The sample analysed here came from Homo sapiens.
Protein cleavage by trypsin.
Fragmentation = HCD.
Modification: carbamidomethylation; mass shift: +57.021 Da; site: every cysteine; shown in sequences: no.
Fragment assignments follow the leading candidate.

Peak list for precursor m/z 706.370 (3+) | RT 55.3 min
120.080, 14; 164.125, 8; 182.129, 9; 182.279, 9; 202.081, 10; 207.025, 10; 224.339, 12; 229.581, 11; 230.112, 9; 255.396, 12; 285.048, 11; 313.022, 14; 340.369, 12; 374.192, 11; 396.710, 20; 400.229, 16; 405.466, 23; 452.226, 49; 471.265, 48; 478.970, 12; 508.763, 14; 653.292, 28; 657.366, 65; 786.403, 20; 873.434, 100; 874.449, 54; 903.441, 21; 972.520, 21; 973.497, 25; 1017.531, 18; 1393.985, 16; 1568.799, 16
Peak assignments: 400.23 is y4, 471.27 is y5 +A, 657.37 is y7 +SV, 786.40 is y8 +E, 873.43 is y9 +S, 972.52 is y10 +V, 903.44 is b7, 452.23 is b7++, 508.76 is b8++ +L, 120.08 is immonium F
Peptide candidates: {"FPRPNYQLQVSESVAPGAR with an M+1 precursor": "90%"}
Monoisotopic mass: 2115.0861 Da
Intensity explained: 51%
Bonds covered: 8 of 18
Protein match: Protocadherin alpha-C2 (PCDHAC2, Q9Y5I4)
Species: Homo sapiens